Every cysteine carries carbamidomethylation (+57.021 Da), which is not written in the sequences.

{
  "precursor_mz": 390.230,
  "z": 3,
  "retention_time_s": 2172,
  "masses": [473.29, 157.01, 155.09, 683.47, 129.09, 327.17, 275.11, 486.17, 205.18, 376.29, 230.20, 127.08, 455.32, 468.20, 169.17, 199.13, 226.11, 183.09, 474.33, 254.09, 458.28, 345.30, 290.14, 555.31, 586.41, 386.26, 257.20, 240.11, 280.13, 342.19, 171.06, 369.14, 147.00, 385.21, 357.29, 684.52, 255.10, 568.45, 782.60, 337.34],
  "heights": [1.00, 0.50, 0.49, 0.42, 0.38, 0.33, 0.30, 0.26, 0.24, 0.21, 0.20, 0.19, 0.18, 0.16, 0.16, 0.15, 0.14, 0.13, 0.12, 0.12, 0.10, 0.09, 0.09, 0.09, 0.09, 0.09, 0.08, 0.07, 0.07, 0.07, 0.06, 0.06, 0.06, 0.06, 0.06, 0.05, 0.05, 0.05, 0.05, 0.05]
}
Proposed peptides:
* TMGPVPLPTKK (confidence 0.99)
Modifications: none
Molecular formula: C53H93N13O14S
Theoretical neutral mass: 1167.6686 Da
Matched intensity: 55%
Bond coverage: 8 of 10
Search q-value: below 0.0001
Source protein: Small ribosomal subunit protein uS10c (RPS10, Q9LK61)
Protein's organism: Arabidopsis thaliana
Peaks accounted for:
y1-H2O 129.09
y1 147.00
a2 205.18
y2-H2O 257.20
y2 275.11
b3 290.14
y6^2 342.19
b4-H2O 369.14
y3 376.29
y4-H2O 455.32
b5-H2O 468.20
y4 473.29
y4+i 474.33
b5 486.17
y5-H2O 568.45
y5 586.41
y6 683.47
y6+i 684.52
y7 782.60

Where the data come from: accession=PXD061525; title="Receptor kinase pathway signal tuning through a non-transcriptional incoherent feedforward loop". The sample comes from Arabidopsis thaliana. The study asks how CLE45 peptide signalling through the receptor kinase BAM3 regulates its downstream effector MAKR5 in Arabidopsis vascular development. MAKR5-GFP was immunoprecipitated from wild-type or bam3-2 backgrounds after mock or CLE45 treatment in three experiments (roots, seedlings, VISUAL-assay cotyledons). Interactors and MAKR5 phosphorylation were analysed by LC-MS/MS. Sample details: treatment: CLE45 peptide; material: roots; dose: 20 nM; time: 3 h treatment; extract: anti-GFP immunoprecipitate, gel lane 15-250 kDa. Cleavage enzyme: trypsin. Measurements were performed with Orbitrap Fusion as the instrument. Fragments were measured at unit resolution, so match them within 0.5 m/z.